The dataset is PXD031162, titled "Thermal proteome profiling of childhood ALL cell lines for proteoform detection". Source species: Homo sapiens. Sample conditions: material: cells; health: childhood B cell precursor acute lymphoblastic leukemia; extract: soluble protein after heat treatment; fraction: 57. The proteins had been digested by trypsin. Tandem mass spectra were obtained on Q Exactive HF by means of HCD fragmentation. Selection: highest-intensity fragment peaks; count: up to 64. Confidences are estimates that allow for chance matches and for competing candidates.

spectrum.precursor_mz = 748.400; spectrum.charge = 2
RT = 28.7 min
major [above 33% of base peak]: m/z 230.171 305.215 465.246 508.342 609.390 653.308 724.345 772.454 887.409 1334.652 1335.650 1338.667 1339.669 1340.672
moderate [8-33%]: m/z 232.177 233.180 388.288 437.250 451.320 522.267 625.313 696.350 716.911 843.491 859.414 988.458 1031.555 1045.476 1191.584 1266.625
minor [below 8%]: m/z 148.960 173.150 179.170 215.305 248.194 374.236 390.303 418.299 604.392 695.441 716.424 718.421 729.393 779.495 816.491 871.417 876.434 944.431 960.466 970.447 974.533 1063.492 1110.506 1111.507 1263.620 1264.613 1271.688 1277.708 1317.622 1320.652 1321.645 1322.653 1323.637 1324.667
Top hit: [TMTpro]-C[Carbamidomethyl]GMAYTGK[TMTpro]
Probability: 99%
PTMs: a TMTpro tag on the N-terminus, carbamidomethylation on C1 and a TMTpro tag on K8
Theoretical neutral mass: 1494.7820 Da
Matched intensity: 50%
Cleavages seen: 7 of 7
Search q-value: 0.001
Precursor neutral mass: 1494.785 Da
Specificity: one end was not made by the enzyme
Order not shown by the fragments: none
What each peak is:
  724.345 b4
  609.390 y3
  653.308 b3
  508.342 y2
  887.409 b5
  772.454 y4
  465.246 b1
  305.215 intact tag
  451.320 y1
  843.491 y5
  988.458 b6
  522.267 b2
  625.313 a3
  1031.555 y7
  437.250 a1
  859.414 a5
  1045.476 b7
  696.350 a4
  974.533 y6
  970.447 b6-H2O
  960.466 a6